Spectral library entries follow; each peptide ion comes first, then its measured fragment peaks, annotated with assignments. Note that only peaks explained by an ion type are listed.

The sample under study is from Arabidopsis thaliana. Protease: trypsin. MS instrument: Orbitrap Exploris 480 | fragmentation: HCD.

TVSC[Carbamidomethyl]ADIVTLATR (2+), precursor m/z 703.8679
133.044 10 imm. C(cam)
157.134 9 internal LA-CO
173.129 100 a2
175.119 15 y1
185.130 7 internal LA
201.124 46 b2
248.071 20 internal SC[Carbamidomethyl]
319.109 7 internal SC[Carbamidomethyl]A
347.104 8 internal C[Carbamidomethyl]AD
347.206 10 y3
434.136 11 internal SC[Carbamidomethyl]AD
460.285 9 y4
561.340 28 y5
660.403 36 y6
773.490 27 y7
888.521 31 y8
959.559 34 y9
1119.589 19 y10
1206.624 70 y11
ID confidence: confident

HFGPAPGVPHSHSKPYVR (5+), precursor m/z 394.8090
136.076 10 imm. Y
175.120 22 y1
254.151 11 internal PGV
267.658 13 y4^2
285.139 17 b2
324.147 22 b3-H2O
342.157 100 b3
403.219 21 y10^3
437.251 10 y3
487.599 18 y13^3
510.251 23 b5
534.306 30 y4
555.798 11 y9^2
595.815 10 y10-NH3^2
604.329 35 y10^2
682.367 16 y12^2
749.431 12 y6
ID confidence: confident

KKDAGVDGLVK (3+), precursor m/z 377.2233
129.103 91 b2^2
130.087 46 y1-NH3
147.113 63 y1
228.136 19 internal AGV
246.183 53 y2
286.142 59 internal DGL
359.267 9 y3
385.208 9 internal VDGL
416.289 54 y4
483.258 23 b5-NH3
500.287 28 b5
531.316 100 y5
ID confidence: confident

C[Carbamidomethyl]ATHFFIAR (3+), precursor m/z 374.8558
120.081 100 imm. F
133.043 22 a1
158.094 14 y1-NH3
175.119 68 y1
229.130 12 y2-NH3
246.158 19 y2
359.243 35 y3
395.726 15 y6^2
506.313 38 y4
636.349 40 y5-NH3
653.383 34 y5
ID confidence: confident